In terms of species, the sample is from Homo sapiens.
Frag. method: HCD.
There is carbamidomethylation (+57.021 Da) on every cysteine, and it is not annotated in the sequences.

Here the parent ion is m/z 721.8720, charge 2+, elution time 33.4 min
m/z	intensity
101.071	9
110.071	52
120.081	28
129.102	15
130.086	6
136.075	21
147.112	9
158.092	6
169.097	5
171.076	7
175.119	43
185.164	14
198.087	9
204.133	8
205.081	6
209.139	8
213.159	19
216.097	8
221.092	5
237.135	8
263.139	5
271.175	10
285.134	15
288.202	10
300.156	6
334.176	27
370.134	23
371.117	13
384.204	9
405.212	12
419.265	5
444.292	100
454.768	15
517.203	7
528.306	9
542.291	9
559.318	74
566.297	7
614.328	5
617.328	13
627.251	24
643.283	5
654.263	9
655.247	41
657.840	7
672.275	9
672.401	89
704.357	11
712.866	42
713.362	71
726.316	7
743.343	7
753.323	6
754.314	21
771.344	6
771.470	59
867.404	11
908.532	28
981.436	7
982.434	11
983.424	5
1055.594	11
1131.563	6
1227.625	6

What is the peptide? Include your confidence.
QSGDFHVIN[+0.9840]GVLR (confident)

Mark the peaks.
175.119 is y_1, 288.202 is y_2, 444.292 is y_4, 559.318 is y_5, 672.401 is y_6, 771.470 is y_7, 908.532 is y_8, 454.768 is y_8++, 1055.594 is y_9, 528.306 is y_9++, 614.328 is y_11++, 657.840 is y_12++, 216.097 is b_2, 672.275 is b_6, 771.344 is b_7, 158.092 is y_1-NH3, 271.175 is y_2-NH3, 542.291 is y_5-NH3, 198.087 is b_2-H2O, 370.134 is b_4-H2O, 371.117 is b_4-NH3, 517.203 is b_5-H2O, 654.263 is b_6-H2O, 655.247 is b_6-NH3, 753.323 is b_7-H2O, 754.314 is b_7-NH3, 867.404 is b_8-NH3, 981.436 is b_9-H2O, 982.434 is b_9-NH3, 101.071 is a_1, 743.343 is a_7, 712.866 is precursor-H2O++, 713.362 is precursor-NH3++, 185.164 is int(VI-CO), 209.139 is int(HV-CO), 213.159 is int(VI), 237.135 is int(HV), 285.134 is int(FH), 384.204 is int(FHV), 110.071 is immonium H, 120.081 is immonium F

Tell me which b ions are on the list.
b2, b6 and b7.

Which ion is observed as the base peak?
m/z 444.292 = y_4; the last 4 residues (GVLR), charge 1+.

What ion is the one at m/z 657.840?
The identity of the m/z 657.840 peak is y_12++: the last 12 residues (SGDFHVINGVLR), charge 2+.